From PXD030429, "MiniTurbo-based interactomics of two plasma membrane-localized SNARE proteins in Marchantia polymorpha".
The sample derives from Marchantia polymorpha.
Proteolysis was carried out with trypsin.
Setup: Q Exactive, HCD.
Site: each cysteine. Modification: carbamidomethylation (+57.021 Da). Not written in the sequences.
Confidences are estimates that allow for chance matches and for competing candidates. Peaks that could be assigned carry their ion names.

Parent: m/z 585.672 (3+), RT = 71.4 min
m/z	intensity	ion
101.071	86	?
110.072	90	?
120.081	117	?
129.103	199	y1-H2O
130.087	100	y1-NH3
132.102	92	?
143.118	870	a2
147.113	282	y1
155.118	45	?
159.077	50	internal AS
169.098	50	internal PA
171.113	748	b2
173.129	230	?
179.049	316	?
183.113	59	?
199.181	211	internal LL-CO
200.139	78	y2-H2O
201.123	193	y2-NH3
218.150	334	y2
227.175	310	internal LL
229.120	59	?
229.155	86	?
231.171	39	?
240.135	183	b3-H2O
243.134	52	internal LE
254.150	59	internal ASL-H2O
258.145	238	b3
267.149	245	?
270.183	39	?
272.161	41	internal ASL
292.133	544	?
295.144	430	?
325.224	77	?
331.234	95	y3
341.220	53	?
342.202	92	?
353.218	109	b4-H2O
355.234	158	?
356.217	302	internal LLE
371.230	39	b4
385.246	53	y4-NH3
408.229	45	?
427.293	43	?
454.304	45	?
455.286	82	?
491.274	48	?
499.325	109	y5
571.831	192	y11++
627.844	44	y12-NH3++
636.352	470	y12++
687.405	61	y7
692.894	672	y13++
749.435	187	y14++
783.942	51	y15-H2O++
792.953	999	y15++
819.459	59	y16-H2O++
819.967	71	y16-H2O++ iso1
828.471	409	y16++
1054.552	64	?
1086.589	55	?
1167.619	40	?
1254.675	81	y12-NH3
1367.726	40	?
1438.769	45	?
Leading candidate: VASLLEGRLETSPALAK
Probability correct: 99%
Modified residues: none; Chemical formula: C77H135N21O25; Theoretical neutral mass: 1753.9938 Da; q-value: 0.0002; Precursor neutral mass: 1753.994 Da